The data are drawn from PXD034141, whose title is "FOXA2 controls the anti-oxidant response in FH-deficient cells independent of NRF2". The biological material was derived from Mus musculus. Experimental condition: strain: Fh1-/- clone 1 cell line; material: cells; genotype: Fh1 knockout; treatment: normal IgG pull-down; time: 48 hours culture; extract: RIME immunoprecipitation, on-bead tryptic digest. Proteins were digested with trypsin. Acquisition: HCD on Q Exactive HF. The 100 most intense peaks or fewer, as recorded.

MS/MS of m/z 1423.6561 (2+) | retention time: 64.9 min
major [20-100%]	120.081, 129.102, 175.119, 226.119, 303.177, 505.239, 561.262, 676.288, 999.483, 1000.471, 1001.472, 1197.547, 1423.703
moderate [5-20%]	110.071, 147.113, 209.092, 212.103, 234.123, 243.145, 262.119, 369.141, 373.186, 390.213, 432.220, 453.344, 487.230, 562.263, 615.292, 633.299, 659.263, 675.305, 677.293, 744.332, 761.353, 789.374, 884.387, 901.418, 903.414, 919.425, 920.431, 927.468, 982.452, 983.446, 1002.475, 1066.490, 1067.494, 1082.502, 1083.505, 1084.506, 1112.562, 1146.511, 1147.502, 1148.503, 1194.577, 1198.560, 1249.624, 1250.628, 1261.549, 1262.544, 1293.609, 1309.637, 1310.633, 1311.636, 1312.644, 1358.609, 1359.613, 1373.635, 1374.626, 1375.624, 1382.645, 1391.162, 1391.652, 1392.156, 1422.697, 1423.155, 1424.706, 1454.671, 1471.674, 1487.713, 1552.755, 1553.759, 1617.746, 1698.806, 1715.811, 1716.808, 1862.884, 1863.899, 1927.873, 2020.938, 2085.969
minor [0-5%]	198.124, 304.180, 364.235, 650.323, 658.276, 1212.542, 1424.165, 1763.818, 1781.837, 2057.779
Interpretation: FNKDQQSAFYEILNM[Oxidation]PNLN[Deamidated]EEQR at M+1
ID confidence: 0.90
Molecular formula: C123H185N33O43S | Intensity explained: 74% | Bonds covered: 19 of 22 | Source protein: Immunoglobulin G-binding protein A (spa, P38507) | Position in protein: 100-122 | Measured neutral mass: 2845.298 Da (M+1 peak) | Order not fixed by the main ion series: F1-N2, S7-A8, Y10-E11
Marked peaks: y1+ at 175.119; y2+ at 303.177; y3+ at 432.220; y4+ at 561.262; y5+ at 676.288; y6+ at 789.374; y7+ at 903.414; y8+ at 1000.471; y9+ at 1147.502; y10+ at 1261.549; y11+ at 1374.626; y12+ at 1487.713; b2+ at 262.119; b3+ at 390.213; b4+ at 505.239; b5+ at 633.299; b6+ at 761.353; b8+ at 919.425; b9+ at 1066.490; b11+ at 1358.609; b12+ at 1471.674; b14+ at 1698.806; y5-H2O+ at 658.276; y5-NH3+ at 659.263; y8-H2O+ at 982.452; y9-CH4SO+ at 1083.505; y10-CH4SO+ at 1197.547; y11-CH4SO+ at 1310.633; y13-CH4SO+ at 1552.755; y14-CH4SO+ at 1715.811; y15-CH4SO+ at 1862.884; b3-NH3+ at 373.186; b4-H2O+ at 487.230; b5-H2O+ at 615.292; b6-NH3+ at 744.332; b8-H2O+ at 901.418; b10-NH3+ at 1212.542; b12-NH3+ at 1454.671; b15-CH4SO+ at 1781.837; a2+ at 234.123; prec-CH4SO++ at 1391.162; prec++ at 1423.155; internal PN at 212.103; internal NK at 243.145; immonium F at 120.081; y2+ M+1 at 304.180; y4+ M+1 at 562.263; y5+ M+1 at 677.293; b8+ M+1 at 920.431; y8+ M+1 at 1001.472; y8+ M+2 at 1002.475; b9+ M+1 at 1067.494; y9-CH4SO+ M+1 at 1084.506; y9+ M+1 at 1148.503; y10-CH4SO+ M+1 at 1198.560; y10+ M+1 at 1262.544; y11-CH4SO+ M+1 at 1311.636; y11-CH4SO+ M+2 at 1312.644; b11+ M+1 at 1359.613; y11+ M+1 at 1375.624; prec-CH4SO++ M+1 at 1391.652; prec-CH4SO++ M+2 at 1392.156; y13-CH4SO+ M+1 at 1553.759; y14-CH4SO+ M+1 at 1716.808; y15-CH4SO+ M+1 at 1863.899